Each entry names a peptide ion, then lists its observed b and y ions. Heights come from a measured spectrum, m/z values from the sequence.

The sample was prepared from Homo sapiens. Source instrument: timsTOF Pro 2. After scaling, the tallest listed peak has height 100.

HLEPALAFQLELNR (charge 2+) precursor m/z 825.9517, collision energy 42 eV
251.15;100.0 (b2)
380.19;67.5 (b3)
402.25;36.7 (y3)
477.25;24.5 (b4)
531.29;59.0 (y4)
548.28;38.8 (b5)
644.37;42.6 (y5)
661.37;26.1 (b6)
732.40;35.1 (b7)
772.43;22.3 (y6)
879.47;33.5 (b8)
919.50;68.6 (y7)
990.54;50.0 (y8)
1103.62;43.6 (y9)
1174.66;41.0 (y10)
1271.71;68.6 (y11)
1400.75;28.7 (y12)

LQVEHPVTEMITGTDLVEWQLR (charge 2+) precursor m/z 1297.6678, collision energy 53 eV
470.26;45.1 (b4)
602.34;40.7 (y4)
607.32;100.0 (b5)
943.54;27.1 (y7)
1033.53;29.0 (b9)
1216.63;24.7 (y10)
1317.68;6.2 (y11)

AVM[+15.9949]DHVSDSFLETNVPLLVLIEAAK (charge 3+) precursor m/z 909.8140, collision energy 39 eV
418.23;56.0 (y4)
433.18;6.3 (b4)
533.85;79.7 (y10++)
553.23;84.6 (b10++)
570.23;45.5 (b5)
583.38;42.7 (y11++)
609.78;65.0 (b11++)
644.40;47.6 (y6)
669.30;49.0 (b6)
674.30;50.3 (b12++)
690.93;62.3 (y13++)
724.82;60.8 (b13++)
743.47;69.2 (y7)
781.84;76.9 (b14++)
831.38;63.6 (b15++)
856.55;42.7 (y8)
879.90;78.3 (b16++)
958.39;78.3 (b9)
969.63;21.7 (y9)
992.99;47.6 (b18++)
1042.52;53.9 (b19++)
1066.69;100.0 (y10)
1079.60;18.9 (y20++)
1105.46;34.3 (b10)
1165.76;23.1 (y11)
1218.55;42.7 (b11)
1279.80;19.6 (y12)
1347.59;39.9 (b12)
1380.85;28.0 (y13)
1562.68;32.9 (b14)

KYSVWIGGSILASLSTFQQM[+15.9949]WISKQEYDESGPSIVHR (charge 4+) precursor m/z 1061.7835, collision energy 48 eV
383.22;7.4 (y7++)
411.25;48.4 (y3)
426.74;70.5 (y8++)
446.24;67.2 (b8++)
478.27;77.9 (b4)
489.76;100.0 (b9++)
546.30;88.5 (b10++)
602.84;63.1 (b11++)
630.30;72.9 (y11++)
638.36;82.8 (b12++)
664.35;49.2 (b5)
708.42;84.4 (y6)
738.42;71.3 (b14++)
758.85;69.7 (y13++)
765.44;36.9 (y7)
777.43;52.4 (b6)
781.93;67.2 (b15++)
822.90;68.0 (y14++)
834.45;83.6 (b7)
852.47;95.1 (y8)
866.42;7.4 (y15++)
922.96;71.3 (y16++)
978.50;90.2 (b9)
981.51;45.9 (y9)
1089.52;53.3 (y18++)
1091.59;77.9 (b10)
1096.54;42.6 (y10)
1204.67;59.8 (b11)
1257.15;60.6 (b22++)
1259.60;41.0 (y11)
1275.71;20.5 (b12)
1291.11;24.6 (y21++)
1341.63;59.8 (y22++)
1385.15;59.8 (y23++)
1428.74;50.0 (b25++)
1562.86;64.7 (b15)

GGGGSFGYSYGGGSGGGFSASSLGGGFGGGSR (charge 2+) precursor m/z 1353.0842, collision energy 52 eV
520.22;72.7 (b7)
694.33;100.0 (y8)
751.35;48.1 (y9)
770.31;82.1 (b9)
864.43;17.9 (y10)
951.46;74.5 (y11)
1109.53;29.2 (y13)
1191.47;49.0 (b14)
1196.57;53.8 (y14)
1362.53;62.3 (b17)
1509.60;71.7 (b18)

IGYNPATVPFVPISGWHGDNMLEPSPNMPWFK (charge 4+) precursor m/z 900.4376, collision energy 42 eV
294.18;22.6 (y2)
334.18;12.3 (b3)
448.22;30.0 (b4)
460.23;39.5 (y7++)
480.26;14.2 (y3)
503.74;28.2 (y8++)
545.27;10.0 (b5)
552.27;60.0 (y9++)
577.31;30.0 (y4)
616.31;8.7 (b6)
616.79;8.7 (y10++)
673.33;4.0 (y11++)
708.35;25.5 (y5)
717.36;11.3 (b7)
816.43;100.0 (b8)
822.40;12.3 (y6)
881.90;10.5 (y15++)
913.48;12.6 (b9)
918.98;12.7 (b17++)
919.45;48.4 (y7)
947.49;9.7 (b18++)
1006.48;28.7 (y8)
1043.47;13.2 (y17++)
1060.55;30.8 (b10)
1062.02;15.2 (b20++)
1071.98;15.6 (y18++)
1103.53;54.5 (y9)
1115.50;11.3 (y19++)
1127.54;12.1 (b21++)
1159.61;20.2 (b11)
1172.04;14.0 (y20++)
1184.08;14.4 (b22++)
1220.56;40.0 (y21++)
1232.58;22.6 (y10)
1248.60;19.4 (b23++)
1270.10;6.6 (y22++)
1340.65;3.1 (b25++)
1345.66;9.2 (y11)
1392.16;3.1 (y24++)
1476.70;7.3 (y12)
1492.22;6.6 (y26++)

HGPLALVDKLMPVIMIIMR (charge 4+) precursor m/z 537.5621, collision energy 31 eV
419.24;44.5 (y3)
476.26;54.6 (b5)
522.81;100.0 (b10++)
532.33;84.0 (y4)
589.35;42.8 (b6)
663.37;42.8 (y5)
686.39;67.2 (b13++)
688.41;47.1 (b7)
776.45;37.0 (y6)
803.44;18.5 (b8)
972.57;37.8 (y8)